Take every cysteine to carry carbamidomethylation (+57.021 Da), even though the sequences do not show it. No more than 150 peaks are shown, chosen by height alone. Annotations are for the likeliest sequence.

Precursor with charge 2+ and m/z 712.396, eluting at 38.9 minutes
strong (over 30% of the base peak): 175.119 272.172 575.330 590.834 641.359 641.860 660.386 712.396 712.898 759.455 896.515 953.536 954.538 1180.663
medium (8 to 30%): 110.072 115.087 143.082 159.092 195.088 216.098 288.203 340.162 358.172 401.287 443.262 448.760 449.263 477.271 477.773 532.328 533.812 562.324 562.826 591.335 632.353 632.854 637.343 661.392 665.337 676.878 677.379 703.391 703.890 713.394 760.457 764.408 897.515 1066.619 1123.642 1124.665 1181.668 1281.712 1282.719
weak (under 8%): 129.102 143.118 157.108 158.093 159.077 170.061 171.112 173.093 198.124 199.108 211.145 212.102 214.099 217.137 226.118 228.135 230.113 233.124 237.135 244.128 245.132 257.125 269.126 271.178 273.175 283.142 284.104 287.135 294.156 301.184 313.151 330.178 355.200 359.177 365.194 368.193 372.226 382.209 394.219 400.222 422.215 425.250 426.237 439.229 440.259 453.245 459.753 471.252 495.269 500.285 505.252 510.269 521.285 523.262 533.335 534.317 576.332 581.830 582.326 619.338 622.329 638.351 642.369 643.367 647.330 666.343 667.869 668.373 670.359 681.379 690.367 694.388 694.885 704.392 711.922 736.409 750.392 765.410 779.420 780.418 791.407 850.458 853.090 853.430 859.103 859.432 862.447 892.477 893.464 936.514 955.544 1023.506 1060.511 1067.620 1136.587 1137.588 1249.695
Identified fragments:
175.12	y1
288.20	y2
401.29	y3
532.33	y4
660.39	y5
759.46	y6
896.52	y7
448.76	y7^2
953.54	y8
477.27	y8^2
1066.62	y9
533.81	y9^2
1123.64	y10
562.32	y10^2
1180.66	y11
590.83	y11^2
1281.71	y12
641.36	y12^2
676.88	y13^2
143.08	b2
244.13	b3
358.17	b5
471.25	b6
665.34	b8
764.41	b9
1023.51	b11
1136.59	b12
157.11	y1-H2O
158.09	y1-NH3
271.18	y2-NH3
936.51	y8-NH3
582.33	y11-NH3^2
632.35	y12-H2O^2
667.87	y13-H2O^2
226.12	b3-H2O
283.14	b4-H2O
340.16	b5-H2O
453.25	b6-H2O
510.27	b7-H2O
647.33	b8-H2O
115.09	a2
330.18	a5
443.26	a6
637.34	a8
736.41	a9
703.39	precursor-H2O^2
712.40	precursor^2
143.12	int GL-CO
159.08	int TG
171.11	int GL
173.09	int AT
195.09	int GH
212.10	int ATG-H2O
216.10	int TGG
217.14	int MI-CO
228.14	int VQ
230.11	int ATG
237.14	int HV
245.13	int MI
287.14	int ATGG
294.16	int GHV
359.18	int VQM
365.19	int HVQ
422.22	int GHVQ
110.07	imm H
449.26	y7^2 iso1
477.77	y8^2 iso1
533.34	y4 iso1
534.32	y9^2 iso1
562.83	y10^2 iso1
591.34	y11^2 iso1
632.85	y12-H2O^2 iso1
638.35	a8 iso1
641.86	y12^2 iso1
661.39	y5 iso1
666.34	b8 iso1
668.37	y13-H2O^2 iso1
677.38	y13^2 iso1
703.89	precursor-H2O^2 iso1
704.39	precursor-H2O^2 iso2
712.90	precursor^2 iso1
713.39	precursor^2 iso2
760.46	y6 iso1
765.41	b9 iso1
897.52	y7 iso1
954.54	y8 iso1
955.54	y8 iso2
1067.62	y9 iso1
1137.59	b12 iso1
1181.67	y11 iso1
1282.72	y12 iso1
Best match: AATGGLGHVQMILR (0.99)
Mods: none | Molecular formula: C61H106N20O17S | Monoisotopic mass: 1422.7766 Da | Share of listed intensity explained: 82% | Cleavages seen: 13 of 13 | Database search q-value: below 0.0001 | Source protein: Nitroreductase domain-containing protein (FRAAL1586, Q0RQD4) | Residues: 279-292 | Order not fixed by the main ion series: none

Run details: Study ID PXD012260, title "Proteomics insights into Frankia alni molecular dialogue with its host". In terms of species, the sample is from Frankia alni ACN14a. Cleaved with trypsin. Mass spectrometer used: Q Exactive.